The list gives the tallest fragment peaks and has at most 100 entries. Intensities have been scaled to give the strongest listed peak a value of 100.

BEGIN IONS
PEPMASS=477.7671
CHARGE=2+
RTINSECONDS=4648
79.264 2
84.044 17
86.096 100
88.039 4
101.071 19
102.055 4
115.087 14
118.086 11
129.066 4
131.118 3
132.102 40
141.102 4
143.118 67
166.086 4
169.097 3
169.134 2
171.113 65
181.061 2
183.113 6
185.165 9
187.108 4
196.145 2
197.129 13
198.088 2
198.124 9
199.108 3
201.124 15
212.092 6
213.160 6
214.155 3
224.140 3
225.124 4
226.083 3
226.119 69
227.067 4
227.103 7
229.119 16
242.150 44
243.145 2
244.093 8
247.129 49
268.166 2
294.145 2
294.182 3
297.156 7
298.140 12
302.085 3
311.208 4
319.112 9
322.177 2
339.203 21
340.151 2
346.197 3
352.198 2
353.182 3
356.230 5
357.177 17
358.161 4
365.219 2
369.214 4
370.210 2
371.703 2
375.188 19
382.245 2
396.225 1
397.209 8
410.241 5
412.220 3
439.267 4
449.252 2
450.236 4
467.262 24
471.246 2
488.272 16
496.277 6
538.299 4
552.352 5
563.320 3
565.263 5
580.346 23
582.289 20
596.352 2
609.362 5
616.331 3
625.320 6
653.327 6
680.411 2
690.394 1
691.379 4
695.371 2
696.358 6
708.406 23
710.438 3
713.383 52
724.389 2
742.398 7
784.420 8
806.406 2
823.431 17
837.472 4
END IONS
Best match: GLAPQIQDL [0.70]; alternatively GIAPQIQDL [0.30]
Mass alone cannot separate the I and L versions.
Measured neutral mass: 953.520 Da
Fragment matches, taking the likeliest candidate:
Imm-Q-17 84.04
Imm-L/I 86.10
Imm-D 88.04
Imm-Q 101.07
y1 132.10
int(AP-28) 141.10
a2 143.12
int(AP) 169.10
b2 171.11
int(PQ-28) 198.12
a3 214.16
b3-18 224.14
int(PQ) 226.12
y2-18 229.12
b3 242.15
int(QD) 244.09
y2 247.13
int(APQ) 297.16
a4 311.21
b4 339.20
y3-18 357.18
y3-17 358.16
int(QIQ) 370.21
y3 375.19
int(LAPQ) 410.24
a5 439.27
b5-18 449.25
b5-17 450.24
b5 467.26
y4-17 471.25
y4 488.27
a6 552.35
b6-17 563.32
b6 580.35
int(PQIQD) 582.29
y5 616.33
a7 680.41
b7-18 690.39
b7-17 691.38
y6-18 695.37
y6-17 696.36
b7 708.41
y6 713.38
y7 784.42
b8-17 806.41
b8 823.43

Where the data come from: The biological source of the sample is Homo sapiens. Experimental condition: run type: fraction series; strain: SK-N-MC expressing HLA-A*02:01; material: cells; health: Ewing sarcoma; treatment: interferon gamma; dose: 100 IU/mL; time: 24 h; extract: HLA class I peptides (bb7.2 immunoprecipitation); fraction: 1. No digest: the peptides were measured without adding a protease. For these measurements the instrument was Orbitrap Fusion and fragmentation was done by HCD.